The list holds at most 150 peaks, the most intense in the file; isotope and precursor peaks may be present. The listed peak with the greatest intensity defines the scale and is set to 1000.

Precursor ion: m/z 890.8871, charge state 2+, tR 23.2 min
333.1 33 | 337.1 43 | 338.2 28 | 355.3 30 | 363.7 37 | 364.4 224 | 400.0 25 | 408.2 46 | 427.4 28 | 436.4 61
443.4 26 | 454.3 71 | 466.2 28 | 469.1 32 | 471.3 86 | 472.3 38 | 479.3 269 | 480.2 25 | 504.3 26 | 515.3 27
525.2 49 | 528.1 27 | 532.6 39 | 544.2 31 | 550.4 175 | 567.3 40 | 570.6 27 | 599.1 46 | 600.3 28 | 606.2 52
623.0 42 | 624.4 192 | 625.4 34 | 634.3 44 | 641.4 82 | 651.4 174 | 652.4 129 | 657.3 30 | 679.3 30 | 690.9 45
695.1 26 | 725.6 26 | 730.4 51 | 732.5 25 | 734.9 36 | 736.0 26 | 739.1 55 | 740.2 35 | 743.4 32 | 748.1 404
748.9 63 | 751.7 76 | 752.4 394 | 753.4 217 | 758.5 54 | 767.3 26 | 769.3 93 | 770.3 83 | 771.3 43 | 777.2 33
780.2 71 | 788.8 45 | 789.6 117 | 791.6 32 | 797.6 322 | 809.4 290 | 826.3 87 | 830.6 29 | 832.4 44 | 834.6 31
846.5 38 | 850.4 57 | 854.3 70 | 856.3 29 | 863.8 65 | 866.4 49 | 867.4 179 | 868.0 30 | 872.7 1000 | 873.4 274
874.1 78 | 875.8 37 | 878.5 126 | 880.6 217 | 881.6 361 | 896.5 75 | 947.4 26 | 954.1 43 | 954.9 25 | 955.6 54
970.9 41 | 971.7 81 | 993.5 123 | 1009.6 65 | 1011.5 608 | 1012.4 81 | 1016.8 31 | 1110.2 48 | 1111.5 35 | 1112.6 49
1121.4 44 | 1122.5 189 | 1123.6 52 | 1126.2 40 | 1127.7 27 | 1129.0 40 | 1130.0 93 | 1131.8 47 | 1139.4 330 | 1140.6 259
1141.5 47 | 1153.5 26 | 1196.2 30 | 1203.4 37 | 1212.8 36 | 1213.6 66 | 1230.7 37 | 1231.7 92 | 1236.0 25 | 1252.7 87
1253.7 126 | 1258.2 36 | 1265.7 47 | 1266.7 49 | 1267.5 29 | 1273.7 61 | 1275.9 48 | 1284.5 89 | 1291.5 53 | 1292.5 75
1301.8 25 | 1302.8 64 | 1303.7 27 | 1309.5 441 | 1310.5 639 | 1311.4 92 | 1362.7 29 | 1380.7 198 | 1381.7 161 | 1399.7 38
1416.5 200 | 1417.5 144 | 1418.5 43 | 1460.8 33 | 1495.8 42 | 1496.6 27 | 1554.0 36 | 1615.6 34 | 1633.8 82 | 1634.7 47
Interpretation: GEVNAGLQ(deam)DSGTTADGC(cam)K, probability 0.65 or GEVN(deam)AGLQDSGTTADGC(cam)K, probability 0.30
The peaks do not settle the modification site.
Protein: Necrosis-and ethylene-inducing protein 1 (BN1723_009931, A0A0G4KUY6) | Position in protein: 66-83 | Measured neutral mass: 1779.760 Da
Ion assignments, taking the likeliest candidate:
1310.5  y13
1011.5  y10
748.1  y15^2+
752.4  y7
881.6  precursor-H2O^2+
809.4  y8
479.3  y4
364.4  y3
624.4  b7-NH3
1122.5  y11-H2O
867.4  b9-H2O
550.4  y5
651.4  y6
878.5  y9-H2O
1253.7  y12
993.5  y10-H2O
1231.7  b13
1311.4  y13 iso1
471.3  b5
641.4  b7
1012.4  y10 iso1
896.5  y9
454.3  b5-NH3
1213.6  b13-H2O
1112.6  b12-H2O
1495.8  y15
1399.7  b15-H2O
625.4  b7-NH3 iso1
443.4  a5
480.2  y4 iso1

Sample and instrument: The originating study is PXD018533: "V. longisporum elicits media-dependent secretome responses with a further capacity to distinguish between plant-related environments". The origin of the sample is Verticillium longisporum. Conditions of this sample: strain: Vl43; material: culture supernatant (exoproteome); medium: simulated xylem medium; time: 4 days in test medium after 4 days pre-culture. Proteolysis: trypsin. The instrument in this experiment was LTQ Orbitrap Velos; ions were fragmented by CID. Fragment m/z values are accurate only to about 0.5.